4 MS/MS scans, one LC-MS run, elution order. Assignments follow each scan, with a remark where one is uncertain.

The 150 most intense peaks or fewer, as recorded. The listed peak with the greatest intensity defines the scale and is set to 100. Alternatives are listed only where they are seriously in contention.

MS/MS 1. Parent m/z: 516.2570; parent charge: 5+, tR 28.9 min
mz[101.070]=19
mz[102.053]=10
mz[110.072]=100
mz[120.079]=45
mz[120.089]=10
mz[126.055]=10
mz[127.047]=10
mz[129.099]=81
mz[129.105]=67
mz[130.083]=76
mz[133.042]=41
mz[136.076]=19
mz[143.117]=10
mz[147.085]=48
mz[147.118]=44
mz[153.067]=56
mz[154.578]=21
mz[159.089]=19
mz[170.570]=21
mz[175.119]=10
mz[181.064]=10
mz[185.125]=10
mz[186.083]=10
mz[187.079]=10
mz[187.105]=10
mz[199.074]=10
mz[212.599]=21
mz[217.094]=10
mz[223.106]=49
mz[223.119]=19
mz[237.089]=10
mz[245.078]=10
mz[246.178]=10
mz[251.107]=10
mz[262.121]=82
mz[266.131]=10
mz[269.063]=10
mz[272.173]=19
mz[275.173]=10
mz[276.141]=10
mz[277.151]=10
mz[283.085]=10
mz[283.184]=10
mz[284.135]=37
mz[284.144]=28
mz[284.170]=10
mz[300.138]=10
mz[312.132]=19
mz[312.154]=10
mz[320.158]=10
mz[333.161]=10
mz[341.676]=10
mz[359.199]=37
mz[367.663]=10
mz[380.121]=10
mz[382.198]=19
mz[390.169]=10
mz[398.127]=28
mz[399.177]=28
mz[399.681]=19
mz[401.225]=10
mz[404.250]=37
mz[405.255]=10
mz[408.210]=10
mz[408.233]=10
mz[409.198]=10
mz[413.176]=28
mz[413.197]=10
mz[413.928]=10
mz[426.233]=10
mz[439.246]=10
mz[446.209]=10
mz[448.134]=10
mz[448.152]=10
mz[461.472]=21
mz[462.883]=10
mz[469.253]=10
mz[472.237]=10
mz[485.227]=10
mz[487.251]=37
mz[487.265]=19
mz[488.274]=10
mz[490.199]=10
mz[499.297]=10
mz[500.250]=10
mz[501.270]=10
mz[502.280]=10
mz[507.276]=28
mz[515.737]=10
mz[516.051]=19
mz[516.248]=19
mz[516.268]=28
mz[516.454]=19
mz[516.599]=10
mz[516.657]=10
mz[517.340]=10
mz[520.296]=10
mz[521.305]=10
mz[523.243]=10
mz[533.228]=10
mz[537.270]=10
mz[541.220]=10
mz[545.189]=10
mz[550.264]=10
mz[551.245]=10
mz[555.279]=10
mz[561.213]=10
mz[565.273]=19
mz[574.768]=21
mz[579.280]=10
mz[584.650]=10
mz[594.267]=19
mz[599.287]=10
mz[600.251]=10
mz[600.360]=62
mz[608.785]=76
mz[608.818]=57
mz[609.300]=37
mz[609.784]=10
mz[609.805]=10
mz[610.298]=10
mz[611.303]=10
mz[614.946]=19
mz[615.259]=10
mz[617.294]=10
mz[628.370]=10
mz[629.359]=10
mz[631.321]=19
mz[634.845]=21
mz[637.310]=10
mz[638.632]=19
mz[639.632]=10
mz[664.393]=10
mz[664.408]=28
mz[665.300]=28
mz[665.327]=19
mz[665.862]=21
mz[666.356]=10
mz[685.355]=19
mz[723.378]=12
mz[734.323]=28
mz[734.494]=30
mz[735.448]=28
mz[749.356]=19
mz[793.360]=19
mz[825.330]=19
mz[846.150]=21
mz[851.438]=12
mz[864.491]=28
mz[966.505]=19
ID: HRNDAAC(cam)PGKGFYTHEAFISAVK as its M+1 isotope
ID confidence: very strong
Close rivals: none in contention
Mods: carbamidomethylation on C7 | Source protein: Chitinase (chit1b, Q9FS45) | Stretches of unproven order: H1-N3, P8-G9, K10-T14, F18-I19, S20-A21
Identified fragments:
imm. E: 102.053
imm. H: 110.072
imm. F: 120.079
y1-H2O: 129.105
y1-NH3: 130.083
imm. C(cam): 133.042
imm. Y: 136.076
y1: 147.118
y2: 246.178
b4 2+: 262.121
b2-NH3: 277.151
b6 2+: 333.161
y4: 404.250
y4 iso1: 405.255
b3: 408.210
b7 2+: 413.176
int. PGKGF: 487.265
int. PGKGF iso1: 488.274
b9 2+: 490.199
y9 2+: 501.270
prec 5+: 516.051
prec 5+ iso1: 516.248
prec 5+ iso2: 516.454
prec 5+ iso3: 516.657
b4: 523.243
y16 3+: 584.650
b5: 594.267
a6: 637.310
y6: 664.408
b6: 665.300
y19 3+: 685.355
y7: 735.448
b7: 825.330
y8: 864.491

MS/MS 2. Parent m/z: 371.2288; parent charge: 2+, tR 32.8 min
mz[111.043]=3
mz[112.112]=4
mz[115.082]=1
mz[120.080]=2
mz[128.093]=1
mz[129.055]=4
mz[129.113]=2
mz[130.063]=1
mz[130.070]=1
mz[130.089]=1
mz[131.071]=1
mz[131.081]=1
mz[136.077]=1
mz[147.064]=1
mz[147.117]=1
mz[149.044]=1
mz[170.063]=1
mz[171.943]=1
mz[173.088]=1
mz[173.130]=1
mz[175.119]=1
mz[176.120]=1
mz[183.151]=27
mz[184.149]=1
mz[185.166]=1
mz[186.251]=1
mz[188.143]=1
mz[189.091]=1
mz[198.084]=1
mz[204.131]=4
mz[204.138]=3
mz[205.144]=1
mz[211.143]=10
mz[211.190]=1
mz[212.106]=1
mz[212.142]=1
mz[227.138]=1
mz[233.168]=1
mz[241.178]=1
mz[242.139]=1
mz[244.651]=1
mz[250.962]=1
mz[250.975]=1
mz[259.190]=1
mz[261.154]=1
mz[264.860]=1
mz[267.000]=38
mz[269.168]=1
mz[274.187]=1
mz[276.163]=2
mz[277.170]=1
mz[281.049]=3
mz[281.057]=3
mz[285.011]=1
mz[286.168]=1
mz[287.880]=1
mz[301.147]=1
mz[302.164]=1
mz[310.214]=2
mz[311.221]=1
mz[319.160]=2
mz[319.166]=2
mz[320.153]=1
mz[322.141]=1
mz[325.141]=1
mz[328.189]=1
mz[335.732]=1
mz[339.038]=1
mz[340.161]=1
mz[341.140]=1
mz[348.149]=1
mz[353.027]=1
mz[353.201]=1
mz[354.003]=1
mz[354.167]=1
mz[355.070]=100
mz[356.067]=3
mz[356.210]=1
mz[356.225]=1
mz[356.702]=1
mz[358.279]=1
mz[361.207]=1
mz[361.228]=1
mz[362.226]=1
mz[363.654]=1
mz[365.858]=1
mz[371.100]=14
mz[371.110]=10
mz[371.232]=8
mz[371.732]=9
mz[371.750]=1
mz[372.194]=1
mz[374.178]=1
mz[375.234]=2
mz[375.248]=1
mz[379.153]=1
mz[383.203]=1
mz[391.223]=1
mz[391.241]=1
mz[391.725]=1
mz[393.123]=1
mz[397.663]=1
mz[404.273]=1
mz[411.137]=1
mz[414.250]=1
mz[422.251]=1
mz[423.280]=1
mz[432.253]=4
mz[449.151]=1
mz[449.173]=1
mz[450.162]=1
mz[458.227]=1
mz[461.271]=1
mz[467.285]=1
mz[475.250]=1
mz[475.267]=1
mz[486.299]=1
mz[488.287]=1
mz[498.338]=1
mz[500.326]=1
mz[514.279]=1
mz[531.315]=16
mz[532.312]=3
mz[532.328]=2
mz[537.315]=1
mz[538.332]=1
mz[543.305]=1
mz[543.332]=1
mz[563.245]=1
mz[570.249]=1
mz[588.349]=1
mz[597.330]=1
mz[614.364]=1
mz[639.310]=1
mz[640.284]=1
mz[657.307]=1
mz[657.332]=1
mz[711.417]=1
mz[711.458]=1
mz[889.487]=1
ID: (+26)-ALVIDGK
ID confidence: strong
Close rivals: none in contention
Mods: an acetaldehyde adduct on the N-terminus | Stretches of unproven order: A1-L2
Identified fragments:
y1-NH3: 130.089
y1: 147.117
a2: 183.151
y2: 204.131
b2: 211.143
y3-H2O: 301.147
b3: 310.214
b3 iso1: 311.221
y3: 319.160
int. VID: 328.189
prec-H2O 2+: 362.226
prec 2+: 371.232
y4: 432.253
y5-NH3: 514.279
y5: 531.315
y5 iso1: 532.312
b5: 538.332

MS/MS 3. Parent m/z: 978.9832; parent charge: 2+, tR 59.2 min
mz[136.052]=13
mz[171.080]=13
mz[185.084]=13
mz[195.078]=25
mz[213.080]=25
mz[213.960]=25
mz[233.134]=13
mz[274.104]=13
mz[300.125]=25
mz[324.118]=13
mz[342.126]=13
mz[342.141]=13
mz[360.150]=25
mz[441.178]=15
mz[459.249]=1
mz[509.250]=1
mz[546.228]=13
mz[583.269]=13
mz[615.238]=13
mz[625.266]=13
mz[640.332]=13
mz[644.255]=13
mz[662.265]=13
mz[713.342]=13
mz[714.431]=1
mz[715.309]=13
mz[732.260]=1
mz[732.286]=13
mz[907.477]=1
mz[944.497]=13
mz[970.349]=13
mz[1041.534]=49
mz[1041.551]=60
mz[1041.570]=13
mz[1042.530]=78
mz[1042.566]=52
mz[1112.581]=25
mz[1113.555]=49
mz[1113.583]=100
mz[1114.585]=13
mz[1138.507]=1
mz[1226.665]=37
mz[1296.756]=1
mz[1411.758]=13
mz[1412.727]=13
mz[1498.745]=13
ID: (ac)-STEVSDALAPYVVSFSSR
ID confidence: weak
Close rivals: none in contention
Identified fragments:
b2-H2O: 213.080
int. SDA: 274.104
b3-H2O: 342.126
b3: 360.150
b5: 546.228
y5: 583.269
y12-NH3 2+: 640.332
b7: 732.286
y8: 944.497
y9: 1041.534
y10: 1112.581
y13: 1411.758
y14: 1498.745

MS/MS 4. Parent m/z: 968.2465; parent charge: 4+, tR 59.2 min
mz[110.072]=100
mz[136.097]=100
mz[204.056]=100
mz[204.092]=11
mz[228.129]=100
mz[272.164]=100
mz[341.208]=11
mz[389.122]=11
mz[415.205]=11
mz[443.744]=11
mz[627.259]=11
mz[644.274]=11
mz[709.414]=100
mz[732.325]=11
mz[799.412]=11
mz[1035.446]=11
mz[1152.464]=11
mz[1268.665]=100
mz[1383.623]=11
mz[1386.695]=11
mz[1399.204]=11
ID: NLLIGAN(deam)FASAGSGYDDKTAILSHAIPLSQQLEYYK
ID confidence: weak
Close rivals: NLLIGANFASAGSGYDDKTAILSHAIPLSQQLEYYK as its M+1 isotope - very weak
Identified fragments, assuming the first:
imm. H: 110.072
b2: 228.129
b3: 341.208
y10: 1268.665
y25 2+: 1399.204

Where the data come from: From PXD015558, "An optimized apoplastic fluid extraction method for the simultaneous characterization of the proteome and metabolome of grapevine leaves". Taxon: Vitis vinifera. The study optimises a vacuum-infiltration-centrifugation method to extract apoplastic fluid from grapevine leaves for simultaneous proteome and metabolome profiling. Two cultivars, Trincadeira and Regent, were sampled from clonal plants. Proteins were fractionated by 1D gel and digested in-gel. Sample conditions: material: leaf apoplastic fluid; extract: apoplastic proteins, methanol/ammonium acetate precipitated, in-gel trypsin digest. Digestion protease: trypsin. Instrument = TripleTOF 6600.